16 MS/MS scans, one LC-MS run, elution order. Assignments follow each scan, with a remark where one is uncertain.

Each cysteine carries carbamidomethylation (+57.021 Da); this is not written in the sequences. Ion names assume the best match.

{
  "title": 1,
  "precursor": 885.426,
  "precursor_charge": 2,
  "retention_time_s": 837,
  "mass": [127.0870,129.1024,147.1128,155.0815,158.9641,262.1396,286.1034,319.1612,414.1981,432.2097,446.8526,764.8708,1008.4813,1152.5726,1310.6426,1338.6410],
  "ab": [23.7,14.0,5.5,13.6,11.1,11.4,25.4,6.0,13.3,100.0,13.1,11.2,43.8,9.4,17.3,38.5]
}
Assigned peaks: none
Ranking: unidentified
Observed mass: 1768.837 Da

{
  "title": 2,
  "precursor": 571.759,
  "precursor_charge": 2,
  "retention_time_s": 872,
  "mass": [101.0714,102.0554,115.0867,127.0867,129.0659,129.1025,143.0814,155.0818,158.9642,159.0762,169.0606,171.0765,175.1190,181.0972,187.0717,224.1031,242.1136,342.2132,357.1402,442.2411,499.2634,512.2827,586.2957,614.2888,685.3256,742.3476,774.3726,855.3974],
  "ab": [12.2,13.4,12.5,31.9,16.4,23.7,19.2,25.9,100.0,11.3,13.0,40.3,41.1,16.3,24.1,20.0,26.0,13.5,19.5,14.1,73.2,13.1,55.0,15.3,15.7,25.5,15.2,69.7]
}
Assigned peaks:
ion	m/z
y1+ +R	175.1190
y4+ +PP(ox)G	442.2411
y5+ +G	499.2634
y6+ +D	614.2888
y7+ +A	685.3256
y8+ +G	742.3476
y9+ +P(ox)	855.3974
b2+ +EG	187.0717
b2-H2O+	169.0606
a1+	102.0554
a2+	159.0762
int GA-CO	101.0714
int GP-CO	127.0867
int GA	129.0659
int P(ox)G-CO	143.0814
int GP	155.0818
int P(ox)G	171.0765
int P(ox)GA	242.1136
int P(ox)GAD	357.1402
Ranking:
  EGTP(ox)GADGPP(ox)GR (0.70)
Observed mass: 1141.503 Da

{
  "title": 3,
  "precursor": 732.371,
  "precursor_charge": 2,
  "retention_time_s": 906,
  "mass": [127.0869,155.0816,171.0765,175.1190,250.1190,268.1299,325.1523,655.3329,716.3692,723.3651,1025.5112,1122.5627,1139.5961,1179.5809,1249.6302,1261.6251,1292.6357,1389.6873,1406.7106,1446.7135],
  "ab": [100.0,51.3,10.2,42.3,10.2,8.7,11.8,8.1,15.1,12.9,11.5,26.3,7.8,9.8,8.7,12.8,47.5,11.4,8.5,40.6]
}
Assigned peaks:
ion	m/z
y1+ +R	175.1190
y7+	716.3692
y11+	1139.5961
y13++ +P(ox)G	655.3329
y14+ +P	1406.7106
b2+ +GP	155.0816
b3+ +P(ox)	268.1299
b4+ +G	325.1523
y10-NH3+	1025.5112
y11-NH3+	1122.5627
y12-NH3+	1179.5809
y13-NH3+	1292.6357
y14-NH3+	1389.6873
b3-H2O+	250.1190
a2+	127.0869
parent-H2O++	723.3651
int P(ox)G	171.0765
Ranking:
  GPP(ox)GPP(ox)GRP(ox)GNSGIR (0.40)
Observed mass: 1462.727 Da

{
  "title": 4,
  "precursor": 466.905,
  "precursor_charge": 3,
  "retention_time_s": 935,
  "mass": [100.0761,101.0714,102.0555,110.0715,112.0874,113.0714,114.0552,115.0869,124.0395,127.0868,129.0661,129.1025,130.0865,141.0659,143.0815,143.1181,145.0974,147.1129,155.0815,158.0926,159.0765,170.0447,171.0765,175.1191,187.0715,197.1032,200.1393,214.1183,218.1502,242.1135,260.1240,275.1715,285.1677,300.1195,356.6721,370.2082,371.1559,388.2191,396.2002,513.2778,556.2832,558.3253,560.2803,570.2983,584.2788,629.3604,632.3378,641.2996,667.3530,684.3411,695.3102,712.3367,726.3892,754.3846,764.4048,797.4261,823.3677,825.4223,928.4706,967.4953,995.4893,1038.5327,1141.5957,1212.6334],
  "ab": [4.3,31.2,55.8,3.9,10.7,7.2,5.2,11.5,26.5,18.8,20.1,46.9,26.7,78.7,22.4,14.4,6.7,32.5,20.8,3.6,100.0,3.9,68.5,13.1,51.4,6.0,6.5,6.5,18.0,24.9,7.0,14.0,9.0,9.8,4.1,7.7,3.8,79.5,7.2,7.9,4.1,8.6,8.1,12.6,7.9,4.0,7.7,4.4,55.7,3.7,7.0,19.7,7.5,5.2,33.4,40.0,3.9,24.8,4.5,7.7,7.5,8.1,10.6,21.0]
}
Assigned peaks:
ion	m/z
y1+ +K	147.1129
y2+ +A	218.1502
y3+ +G	275.1715
y4+ +P(ox)	388.2191
y6+ +GI	558.3253
y13+	1212.6334
b2+ +GE	187.0715
y1-H2O+	129.1025
y1-NH3+	130.0865
y2-H2O+	200.1393
y4-H2O+	370.2082
b9-H2O+	823.3677
a2+	159.0765
int GSP	242.1135
immonium E	102.0555
immonium R-NH3	112.0874
Ranking:
  GERGEAGSPGIP(ox)GAK (0.40)
Observed mass: 1397.693 Da

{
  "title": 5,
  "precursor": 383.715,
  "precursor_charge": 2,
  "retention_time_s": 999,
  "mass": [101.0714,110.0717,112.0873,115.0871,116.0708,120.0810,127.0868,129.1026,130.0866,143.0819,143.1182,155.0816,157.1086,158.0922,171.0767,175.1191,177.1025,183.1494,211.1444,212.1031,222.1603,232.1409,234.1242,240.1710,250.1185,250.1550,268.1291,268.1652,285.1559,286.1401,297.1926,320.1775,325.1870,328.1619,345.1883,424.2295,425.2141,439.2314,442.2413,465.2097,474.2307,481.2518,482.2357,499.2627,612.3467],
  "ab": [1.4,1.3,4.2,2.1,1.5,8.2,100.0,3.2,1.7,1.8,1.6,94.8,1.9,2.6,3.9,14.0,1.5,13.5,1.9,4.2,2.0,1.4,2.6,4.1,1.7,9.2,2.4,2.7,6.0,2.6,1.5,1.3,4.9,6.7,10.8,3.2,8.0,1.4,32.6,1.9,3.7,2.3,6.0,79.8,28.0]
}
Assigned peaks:
ion	m/z
y1+ +R	175.1191
y2+ +G	232.1409
y3+ +P(ox)	345.1883
y4+ +P	442.2413
y5+ +G	499.2627
y6+ +I	612.3467
b2+ +GP	155.0816
b3+ +I	268.1652
b4+ +G	325.1870
y1-H2O+	157.1086
y1-NH3+	158.0922
y3-NH3+	328.1619
y4-H2O+	424.2295
y4-NH3+	425.2141
y5-NH3+	482.2357
b3-H2O+	250.1550
a2+	127.0868
a3+	240.1710
a4+	297.1926
int P(ox)G-CO	143.0819
int P(ox)G	171.0767
int PI-CO	183.1494
int PI	211.1444
int GPP(ox)	268.1291
immonium R-NH3	112.0873
Ranking:
  GPIGPP(ox)GR (0.70)
  GPLGPP(ox)GR (0.05)
I/L variants: identical fragment masses.
Observed mass: 765.415 Da

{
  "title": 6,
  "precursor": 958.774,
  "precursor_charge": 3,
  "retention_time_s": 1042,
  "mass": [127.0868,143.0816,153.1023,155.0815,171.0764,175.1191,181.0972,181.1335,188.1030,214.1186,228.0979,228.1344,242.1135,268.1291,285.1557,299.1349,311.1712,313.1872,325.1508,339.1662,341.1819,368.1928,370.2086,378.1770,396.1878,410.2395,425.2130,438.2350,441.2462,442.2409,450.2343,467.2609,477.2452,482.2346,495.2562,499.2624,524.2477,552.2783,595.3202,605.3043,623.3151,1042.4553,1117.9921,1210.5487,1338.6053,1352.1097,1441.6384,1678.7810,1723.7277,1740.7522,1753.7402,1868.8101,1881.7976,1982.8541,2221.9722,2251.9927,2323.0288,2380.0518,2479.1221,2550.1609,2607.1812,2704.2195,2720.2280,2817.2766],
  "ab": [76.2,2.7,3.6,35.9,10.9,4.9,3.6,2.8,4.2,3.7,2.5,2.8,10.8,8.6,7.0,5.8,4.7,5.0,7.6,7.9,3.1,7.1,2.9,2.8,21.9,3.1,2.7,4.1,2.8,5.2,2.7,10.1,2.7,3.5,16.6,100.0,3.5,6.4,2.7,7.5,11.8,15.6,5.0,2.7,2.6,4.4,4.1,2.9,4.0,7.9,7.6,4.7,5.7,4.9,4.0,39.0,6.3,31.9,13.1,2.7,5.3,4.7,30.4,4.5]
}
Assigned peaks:
ion	m/z
y1+ +R	175.1191
y4+ +PP(ox)G	442.2409
y5+ +G	499.2624
y11+	1042.4553
y15+	1441.6384
y18+ +P(ox)GE	1740.7522
y20+ +GA	1868.8101
y21+ +N	1982.8541
y24+ +P(ox)GV	2251.9927
y25+ +A	2323.0288
y26+ +G	2380.0518
y27+ +V	2479.1221
y28+ +A	2550.1609
y29+ +G	2607.1812
y30+ +P(ox)	2720.2280
y31+ +P	2817.2766
b2+ +GP	155.0815
b3+ +P(ox)	268.1291
b4+ +G	325.1508
b5+ +A	396.1878
b6+ +V	495.2562
b7+ +G	552.2783
b8+ +A	623.3151
y4-NH3+	425.2130
y5-NH3+	482.2346
y6-NH3++	299.1349
y18-NH3+	1723.7277
y24-NH3++	1117.9921
y30-NH3++	1352.1097
b5-H2O+	378.1770
b6-H2O+	477.2452
b8-H2O+	605.3043
a2+	127.0868
a5+	368.1928
a6+	467.2609
a8+	595.3202
int P(ox)G-CO	143.0816
int P(ox)G	171.0764
int VN	214.1186
int NP(ox)	228.0979
int GAV	228.1344
int P(ox)GA	242.1135
int GAVG	285.1557
int PP(ox)GA	339.1662
int P(ox)GAV	341.1819
int PP(ox)GAV	438.2350
Ranking:
  GPP(ox)GAVGAP(ox)GVNGAP(ox)GEAGRDGNP(ox)GSDGPP(ox)GR (0.65)
Observed mass: 2873.300 Da

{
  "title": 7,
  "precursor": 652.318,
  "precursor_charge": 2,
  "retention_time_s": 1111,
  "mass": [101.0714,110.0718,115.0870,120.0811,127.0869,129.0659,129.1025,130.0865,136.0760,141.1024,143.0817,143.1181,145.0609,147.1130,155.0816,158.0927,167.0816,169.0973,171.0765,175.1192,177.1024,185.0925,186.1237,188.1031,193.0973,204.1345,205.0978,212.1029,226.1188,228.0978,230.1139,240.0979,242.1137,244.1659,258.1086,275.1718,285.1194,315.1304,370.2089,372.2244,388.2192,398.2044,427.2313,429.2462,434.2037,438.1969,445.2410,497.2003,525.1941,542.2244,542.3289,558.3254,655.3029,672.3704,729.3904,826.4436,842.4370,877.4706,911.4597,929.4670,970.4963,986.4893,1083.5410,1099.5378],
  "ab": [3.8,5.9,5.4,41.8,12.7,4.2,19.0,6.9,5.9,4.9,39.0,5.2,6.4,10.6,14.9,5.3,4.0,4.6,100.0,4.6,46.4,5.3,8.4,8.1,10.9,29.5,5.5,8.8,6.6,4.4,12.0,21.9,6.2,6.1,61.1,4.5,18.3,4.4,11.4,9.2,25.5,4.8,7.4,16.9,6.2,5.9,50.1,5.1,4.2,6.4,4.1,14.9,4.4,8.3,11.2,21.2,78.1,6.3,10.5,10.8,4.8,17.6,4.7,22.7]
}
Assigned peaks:
ion	m/z
y1+ +K	147.1130
y2+ +G	204.1345
y3+ +A	275.1718
y4+ +P(ox)	388.2192
y5+ +G	445.2410
y6+ +I	558.3254
y7+ +N	672.3704
y8+ +G	729.3904
y9+ +P(ox)	842.4370
y10+ +S	929.4670
y11+ +G	986.4893
y12+ +P(ox)	1099.5378
b2+ +GF	205.0978
y1-H2O+	129.1025
y1-NH3+	130.0865
y2-H2O+	186.1237
y4-H2O+	370.2089
y10-H2O+	911.4597
a2+	177.1024
int AG-CO	101.0714
int AG	129.0659
int P(ox)G-CO	143.0817
int GS	145.0609
int P(ox)G	171.0765
int P(ox)A	185.0925
int P(ox)GS-H2O	240.0979
int GP(ox)A	242.1137
int P(ox)GS	258.1086
int P(ox)GN	285.1194
int GSP(ox)G	315.1304
int P(ox)GNI	398.2044
int P(ox)GSP(ox)GN	542.2244
immonium F	120.0811
Ranking:
  GFP(ox)GSP(ox)GNIGP(ox)AGK (0.75)
Observed mass: 1302.621 Da

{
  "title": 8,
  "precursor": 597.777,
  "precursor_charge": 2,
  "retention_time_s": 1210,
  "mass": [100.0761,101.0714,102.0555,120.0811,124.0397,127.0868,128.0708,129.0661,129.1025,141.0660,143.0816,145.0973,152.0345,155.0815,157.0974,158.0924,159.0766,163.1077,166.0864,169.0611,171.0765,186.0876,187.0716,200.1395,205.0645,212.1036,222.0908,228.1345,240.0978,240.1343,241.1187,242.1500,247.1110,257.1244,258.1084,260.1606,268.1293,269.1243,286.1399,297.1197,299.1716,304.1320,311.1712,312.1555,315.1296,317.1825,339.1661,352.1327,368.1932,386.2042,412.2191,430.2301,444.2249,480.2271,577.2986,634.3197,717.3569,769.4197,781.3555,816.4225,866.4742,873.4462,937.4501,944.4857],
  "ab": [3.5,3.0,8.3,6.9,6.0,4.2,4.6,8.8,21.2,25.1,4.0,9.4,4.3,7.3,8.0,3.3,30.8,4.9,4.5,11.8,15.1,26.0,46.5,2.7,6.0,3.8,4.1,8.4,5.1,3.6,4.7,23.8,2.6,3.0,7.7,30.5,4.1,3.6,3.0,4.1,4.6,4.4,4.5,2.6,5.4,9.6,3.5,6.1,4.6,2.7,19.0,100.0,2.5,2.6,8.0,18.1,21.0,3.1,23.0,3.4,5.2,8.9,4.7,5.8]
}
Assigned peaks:
ion	m/z
y2+ +P(ox)K	260.1606
y3+ +G	317.1825
y4+ +P(ox)	430.2301
y5+ +F	577.2986
y6+ +G	634.3197
y1-H2O+	129.1025
y2-H2O+	242.1500
y3-H2O+	299.1716
y4-H2O+	412.2191
immonium F	120.0811
Ranking:
  GFPGDSGFP(ox)GP(ox)K (0.40)
Observed mass: 1193.539 Da

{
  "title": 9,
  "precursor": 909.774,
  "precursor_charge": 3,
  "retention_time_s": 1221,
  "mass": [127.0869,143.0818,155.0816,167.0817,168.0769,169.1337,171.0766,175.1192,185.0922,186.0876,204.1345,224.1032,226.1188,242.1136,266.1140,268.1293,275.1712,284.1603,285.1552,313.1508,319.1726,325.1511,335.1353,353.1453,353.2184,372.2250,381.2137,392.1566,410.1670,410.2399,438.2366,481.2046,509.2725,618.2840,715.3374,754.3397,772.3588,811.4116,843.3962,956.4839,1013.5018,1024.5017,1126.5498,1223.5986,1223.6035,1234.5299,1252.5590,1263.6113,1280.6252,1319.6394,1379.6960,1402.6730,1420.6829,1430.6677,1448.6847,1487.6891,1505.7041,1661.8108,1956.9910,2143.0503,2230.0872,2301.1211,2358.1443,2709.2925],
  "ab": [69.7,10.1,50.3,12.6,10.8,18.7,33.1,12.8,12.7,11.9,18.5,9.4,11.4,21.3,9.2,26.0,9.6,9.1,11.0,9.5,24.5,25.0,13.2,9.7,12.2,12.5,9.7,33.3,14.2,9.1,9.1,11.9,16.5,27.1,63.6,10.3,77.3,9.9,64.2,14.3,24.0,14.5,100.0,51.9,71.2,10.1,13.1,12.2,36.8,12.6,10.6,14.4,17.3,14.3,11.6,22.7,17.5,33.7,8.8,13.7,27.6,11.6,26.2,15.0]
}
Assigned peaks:
ion	m/z
y1+ +R	175.1192
y3+ +SG	319.1726
y6+ +P(ox)GE	618.2840
y7+ +P	715.3374
y8+ +G	772.3588
y9+ +A	843.3962
y10+ +L	956.4839
y11+ +G	1013.5018
y12+ +P(ox)	1126.5498
y13+ +P	1223.6035
y14+ +G	1280.6252
y15+ +V	1379.6960
y21+	1956.9910
y23+ +GE	2143.0503
y24+ +S	2230.0872
y25+ +A	2301.1211
y26+ +G	2358.1443
b2+ +QG	186.0876
b2-H2O+	168.0769
b3-NH3+	266.1140
b4-NH3+	353.1453
b5-NH3+	410.1670
b6-NH3+	481.2046
b16-NH3+	1430.6677
b17-NH3+	1487.6891
int GP-CO	127.0869
int P(ox)G-CO	143.0818
int GP	155.0816
int PS-H2O	167.0817
int P(ox)G	171.0766
int PS	185.0922
int GPS-H2O	224.1032
int AGP	226.1188
int GPS	242.1136
int GPP(ox)	268.1293
int P(ox)GL	284.1603
int PSGA	313.1508
int GPP(ox)G	325.1511
int PP(ox)GL	381.2137
int PP(ox)GLAG	509.2725
Ranking:
  QGPSGASGERGPP(ox)GPVGPP(ox)GLAGPP(ox)GESGR (0.65)
Observed mass: 2726.300 Da

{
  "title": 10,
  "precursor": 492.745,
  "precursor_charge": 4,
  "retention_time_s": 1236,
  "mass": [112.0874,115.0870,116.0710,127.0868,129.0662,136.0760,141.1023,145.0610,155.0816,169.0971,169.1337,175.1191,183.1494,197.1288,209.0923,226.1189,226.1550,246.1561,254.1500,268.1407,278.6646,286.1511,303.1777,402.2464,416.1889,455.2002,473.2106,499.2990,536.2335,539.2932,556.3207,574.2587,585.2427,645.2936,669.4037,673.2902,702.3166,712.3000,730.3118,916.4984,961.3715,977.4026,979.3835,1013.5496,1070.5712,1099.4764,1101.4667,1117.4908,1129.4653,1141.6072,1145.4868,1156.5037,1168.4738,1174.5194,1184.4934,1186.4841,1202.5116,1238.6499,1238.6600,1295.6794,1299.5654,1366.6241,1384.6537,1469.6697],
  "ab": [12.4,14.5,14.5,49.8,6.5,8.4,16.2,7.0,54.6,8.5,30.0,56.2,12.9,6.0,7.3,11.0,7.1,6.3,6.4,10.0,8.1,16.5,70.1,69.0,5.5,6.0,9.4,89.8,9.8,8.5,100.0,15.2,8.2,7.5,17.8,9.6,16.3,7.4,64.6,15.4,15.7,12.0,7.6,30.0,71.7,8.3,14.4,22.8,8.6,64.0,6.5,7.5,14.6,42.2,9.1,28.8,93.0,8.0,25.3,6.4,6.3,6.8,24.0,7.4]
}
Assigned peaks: none
Ranking: no reliable match
Observed mass: 1966.951 Da

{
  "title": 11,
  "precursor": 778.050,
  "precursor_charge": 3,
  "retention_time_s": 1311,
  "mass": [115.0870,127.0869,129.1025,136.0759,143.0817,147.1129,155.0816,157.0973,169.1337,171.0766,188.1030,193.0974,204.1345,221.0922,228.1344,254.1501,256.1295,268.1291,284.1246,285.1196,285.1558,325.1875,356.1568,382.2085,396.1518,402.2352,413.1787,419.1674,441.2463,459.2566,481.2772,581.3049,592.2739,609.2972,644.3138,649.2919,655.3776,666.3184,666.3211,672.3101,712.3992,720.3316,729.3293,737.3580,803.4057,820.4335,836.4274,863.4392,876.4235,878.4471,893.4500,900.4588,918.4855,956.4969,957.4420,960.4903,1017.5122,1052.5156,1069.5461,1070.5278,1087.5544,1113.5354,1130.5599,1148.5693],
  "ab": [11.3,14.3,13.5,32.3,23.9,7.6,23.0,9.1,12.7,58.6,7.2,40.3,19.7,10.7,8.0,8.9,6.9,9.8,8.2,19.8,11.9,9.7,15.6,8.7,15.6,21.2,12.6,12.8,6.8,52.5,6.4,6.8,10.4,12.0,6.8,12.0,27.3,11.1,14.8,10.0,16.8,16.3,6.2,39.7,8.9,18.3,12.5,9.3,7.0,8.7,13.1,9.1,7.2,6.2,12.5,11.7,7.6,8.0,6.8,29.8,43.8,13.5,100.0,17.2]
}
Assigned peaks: none
Ranking: no reliable match
Observed mass: 2331.128 Da

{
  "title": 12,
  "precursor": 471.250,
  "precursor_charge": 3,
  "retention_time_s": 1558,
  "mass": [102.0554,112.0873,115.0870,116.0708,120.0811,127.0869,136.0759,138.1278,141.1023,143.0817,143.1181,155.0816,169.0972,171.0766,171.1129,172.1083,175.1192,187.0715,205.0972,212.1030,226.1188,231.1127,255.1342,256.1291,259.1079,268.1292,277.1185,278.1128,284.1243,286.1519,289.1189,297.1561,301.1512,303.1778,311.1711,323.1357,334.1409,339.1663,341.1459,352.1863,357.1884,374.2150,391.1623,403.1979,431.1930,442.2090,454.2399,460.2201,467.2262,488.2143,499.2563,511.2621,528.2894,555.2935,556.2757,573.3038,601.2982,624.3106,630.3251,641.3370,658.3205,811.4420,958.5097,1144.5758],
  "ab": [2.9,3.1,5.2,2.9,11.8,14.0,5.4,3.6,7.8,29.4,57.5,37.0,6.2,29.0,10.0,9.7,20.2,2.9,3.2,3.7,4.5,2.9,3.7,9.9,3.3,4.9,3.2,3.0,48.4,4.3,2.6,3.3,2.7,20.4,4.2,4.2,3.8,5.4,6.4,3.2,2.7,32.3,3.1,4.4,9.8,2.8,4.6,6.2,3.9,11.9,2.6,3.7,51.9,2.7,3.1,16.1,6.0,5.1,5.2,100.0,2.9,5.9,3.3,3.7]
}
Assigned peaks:
ion	m/z
y1+ +R	175.1192
y3+ +GA	303.1778
y4+ +A	374.2150
y6+ +GP	528.2894
y7+ +P(ox)	641.3370
y9+ +GL	811.4420
y10+ +F	958.5097
y12+ +GE	1144.5758
b2+ +GL	171.1129
b6+	601.2982
b7+ +G	658.3205
y3-NH3+	286.1519
y4-NH3+	357.1884
y5-NH3+	454.2399
y6-NH3+	511.2621
y7-NH3+	624.3106
a2+	143.1181
a6+	573.3038
a7+	630.3251
int PG-CO	127.0869
int PA-CO	141.1023
int P(ox)G-CO	143.0817
int PG	155.0816
int PA	169.0972
int P(ox)G	171.0766
int GE	187.0715
int FG	205.0972
int GPA	226.1188
int EF-H2O	259.1079
int P(ox)GP	268.1292
int EF	277.1185
int PGE	284.1243
int PAGA	297.1561
int GEF	334.1409
int P(ox)GPA	339.1663
int GEFG	391.1623
int PGEF	431.1930
int P(ox)GPAGA	467.2262
int PGEFG	488.2143
immonium E	102.0554
immonium R-NH3	112.0873
immonium F	120.0811
Ranking:
  GLPGEFGLP(ox)GPAGAR (0.75)
Observed mass: 1410.728 Da

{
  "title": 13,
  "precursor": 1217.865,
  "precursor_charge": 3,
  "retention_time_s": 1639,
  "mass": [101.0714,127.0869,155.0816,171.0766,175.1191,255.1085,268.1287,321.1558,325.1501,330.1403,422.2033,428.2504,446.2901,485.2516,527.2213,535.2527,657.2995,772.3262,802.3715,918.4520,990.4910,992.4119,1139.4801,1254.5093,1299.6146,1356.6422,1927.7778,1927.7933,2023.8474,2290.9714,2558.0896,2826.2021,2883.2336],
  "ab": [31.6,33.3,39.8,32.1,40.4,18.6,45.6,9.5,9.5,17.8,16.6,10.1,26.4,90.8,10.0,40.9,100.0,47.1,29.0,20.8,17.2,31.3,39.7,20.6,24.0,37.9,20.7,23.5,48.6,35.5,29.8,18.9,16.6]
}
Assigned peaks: none
Ranking: no peptide assigned
Observed mass: 3650.573 Da

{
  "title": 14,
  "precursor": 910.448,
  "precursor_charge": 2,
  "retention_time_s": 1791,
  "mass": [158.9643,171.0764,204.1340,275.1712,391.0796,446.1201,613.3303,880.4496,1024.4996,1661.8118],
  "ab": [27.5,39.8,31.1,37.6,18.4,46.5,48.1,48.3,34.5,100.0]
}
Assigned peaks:
ion	m/z
y2+ +GK	204.1340
y3+ +A	275.1712
y7+	613.3303
y10+ +PP(ox)G	880.4496
y12+ +SG	1024.4996
y19+	1661.8118
int GP(ox)	171.0764
Ranking:
  TGP(ox)P(ox)GPSGISGPP(ox)GPP(ox)GAAGK (0.15)
  TGPP(ox)GP(ox)SGISGPP(ox)GPP(ox)GAAGK (0.15)
Positional isomers that this scan does not fully resolve.
Observed mass: 1818.881 Da

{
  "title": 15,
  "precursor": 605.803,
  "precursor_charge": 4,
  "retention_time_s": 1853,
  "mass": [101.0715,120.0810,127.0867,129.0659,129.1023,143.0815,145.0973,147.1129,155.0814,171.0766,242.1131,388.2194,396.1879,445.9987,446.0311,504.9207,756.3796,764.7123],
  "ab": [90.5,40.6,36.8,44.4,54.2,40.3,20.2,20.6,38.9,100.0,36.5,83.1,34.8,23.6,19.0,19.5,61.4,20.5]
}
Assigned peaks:
ion	m/z
y1+ +K	147.1129
y4+ +P(ox)GA	388.2194
y16++	756.3796
y25+++	764.7123
b2+ +GA	129.0659
b3+ +P(ox)	242.1131
b5+ +GP	396.1879
y1-H2O+	129.1023
a2+	101.0715
int GP-CO	127.0867
int P(ox)G-CO	143.0815
int GP	155.0814
int P(ox)G	171.0766
Ranking:
  GAP(ox)GPAGP(ox)KGSP(ox)GEAGRP(ox)GEAGLP(ox)GAK (0.20)
  GAP(ox)GP(ox)AGPKGSP(ox)GEAGRP(ox)GEAGLP(ox)GAK (0.15)
Positional isomers that this scan does not fully resolve.
Observed mass: 2419.183 Da

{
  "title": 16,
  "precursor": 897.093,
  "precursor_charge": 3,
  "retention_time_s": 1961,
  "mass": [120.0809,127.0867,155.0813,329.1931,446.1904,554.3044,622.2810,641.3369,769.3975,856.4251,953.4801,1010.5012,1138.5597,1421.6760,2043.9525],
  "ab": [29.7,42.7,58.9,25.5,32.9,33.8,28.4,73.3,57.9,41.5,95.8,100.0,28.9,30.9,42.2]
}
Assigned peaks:
ion	m/z
y3+ +GPR	329.1931
y6+ +GPA	554.3044
y7+ +S	641.3369
y9+ +GA	769.3975
y10+ +S	856.4251
y11+ +P	953.4801
y12+ +G	1010.5012
y13+ +Q	1138.5597
y16+ +PGE	1421.6760
int GP-CO	127.0867
int GP	155.0813
immonium F	120.0809
Ranking:
  GFSGLQGPP(ox)GPP(ox)GSPGEQGPSGASGPAGPR (0.25)
Observed mass: 2688.257 Da

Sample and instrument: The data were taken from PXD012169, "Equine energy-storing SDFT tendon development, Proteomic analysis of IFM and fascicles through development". Biological source: Equus caballus. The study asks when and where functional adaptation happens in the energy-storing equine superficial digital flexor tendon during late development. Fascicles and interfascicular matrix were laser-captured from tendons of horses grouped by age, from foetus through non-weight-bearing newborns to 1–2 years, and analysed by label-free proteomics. Digestion enzyme: trypsin. Acquisition instrument: Q Exactive.